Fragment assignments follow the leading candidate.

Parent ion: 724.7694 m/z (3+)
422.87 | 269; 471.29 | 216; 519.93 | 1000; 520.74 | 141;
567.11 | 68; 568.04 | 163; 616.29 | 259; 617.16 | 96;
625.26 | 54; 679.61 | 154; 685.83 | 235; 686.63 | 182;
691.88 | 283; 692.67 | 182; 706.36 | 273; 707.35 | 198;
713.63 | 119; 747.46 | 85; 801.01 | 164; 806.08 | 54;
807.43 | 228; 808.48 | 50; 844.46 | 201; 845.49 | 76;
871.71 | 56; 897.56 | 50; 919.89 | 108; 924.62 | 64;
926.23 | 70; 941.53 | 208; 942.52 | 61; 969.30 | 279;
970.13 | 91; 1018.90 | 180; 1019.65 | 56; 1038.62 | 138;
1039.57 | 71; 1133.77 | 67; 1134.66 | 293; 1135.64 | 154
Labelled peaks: 747.46 y7; 844.46 y8; 422.87 y8²⁺; 941.53 y9; 471.29 y9²⁺; 1038.62 y10; 519.93 y10²⁺; 801.01 y15²⁺; 919.89 y17²⁺; 969.30 y18²⁺; 1018.90 y19²⁺; 679.61 y19³⁺; 1134.66 b10; 568.04 b10²⁺; 616.29 b11²⁺; 713.63 b13²⁺; 845.49 y8+i; 942.52 y9+i; 1039.57 y10+i; 1135.64 b10+i
Proposed peptides:
1. K(+8)VVTK(+8)PK(+8)EEAPPPPVPEVAK(+8): very likely, 90%
PTMs: a heavy SILAC label on K1, a heavy SILAC label on K5, a heavy SILAC label on K7 and a heavy SILAC label on K20
Calculated monoisotopic mass: 2171.2871 Da
Explained intensity: 63%
Backbone bonds with an ion: 8 of 19
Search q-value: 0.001

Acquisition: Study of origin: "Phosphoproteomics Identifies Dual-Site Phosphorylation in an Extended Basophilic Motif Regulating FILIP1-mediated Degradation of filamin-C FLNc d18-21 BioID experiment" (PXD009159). The sample derives from Mus musculus. Conditions of this sample: strain: C2; material: myotubes; treatment: electrical pulse stimulation 4 h; time: differentiation day 4; extract: streptavidin pull-down of biotinylated proteins; mixed conditions: BirA* control, BirA*-FLNc d18-21 with biotin, BirA*-FLNc d18-21 without biotin. Digest: trypsin. Mass spectrometer used: LTQ Orbitrap Elite. Expect fragment mass errors of up to 0.5 m/z.